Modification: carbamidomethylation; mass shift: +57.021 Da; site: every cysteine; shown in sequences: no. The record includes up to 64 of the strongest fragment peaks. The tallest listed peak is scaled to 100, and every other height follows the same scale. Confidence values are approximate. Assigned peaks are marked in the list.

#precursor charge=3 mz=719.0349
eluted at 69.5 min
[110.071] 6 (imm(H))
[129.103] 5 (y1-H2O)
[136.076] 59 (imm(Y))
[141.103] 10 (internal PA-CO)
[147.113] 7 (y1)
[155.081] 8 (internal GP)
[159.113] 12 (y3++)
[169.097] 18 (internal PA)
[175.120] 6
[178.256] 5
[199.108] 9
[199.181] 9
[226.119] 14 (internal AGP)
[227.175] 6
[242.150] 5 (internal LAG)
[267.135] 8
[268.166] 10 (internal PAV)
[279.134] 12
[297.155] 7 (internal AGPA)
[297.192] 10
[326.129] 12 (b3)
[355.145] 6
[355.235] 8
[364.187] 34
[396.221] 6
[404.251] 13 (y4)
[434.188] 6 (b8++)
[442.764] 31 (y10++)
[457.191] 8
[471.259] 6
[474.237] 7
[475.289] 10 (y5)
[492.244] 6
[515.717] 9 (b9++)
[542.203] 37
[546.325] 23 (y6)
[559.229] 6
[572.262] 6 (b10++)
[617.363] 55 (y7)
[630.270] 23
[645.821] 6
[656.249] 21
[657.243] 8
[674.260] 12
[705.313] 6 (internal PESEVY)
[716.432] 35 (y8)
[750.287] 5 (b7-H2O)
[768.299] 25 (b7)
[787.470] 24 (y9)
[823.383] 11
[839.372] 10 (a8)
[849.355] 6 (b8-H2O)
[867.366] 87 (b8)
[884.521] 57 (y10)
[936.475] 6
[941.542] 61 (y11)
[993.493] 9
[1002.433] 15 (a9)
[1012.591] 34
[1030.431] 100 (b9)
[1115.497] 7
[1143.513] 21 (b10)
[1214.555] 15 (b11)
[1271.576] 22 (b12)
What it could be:
  MGHPESEVYLAGPAVAAASAVK [0.99]
Mods: none | Formula: C95H151N25O30S | Theoretical neutral mass: 2154.0779 Da | Precursor error: +2.3 ppm | Explained intensity: 72% | Cleavages seen: 15 of 21 | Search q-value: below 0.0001

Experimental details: Organism: Moorella thermoacetica ATCC 39073. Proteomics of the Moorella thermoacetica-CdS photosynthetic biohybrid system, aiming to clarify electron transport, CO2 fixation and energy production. Protease: trypsin. Setup: Orbitrap Fusion Lumos, HCD.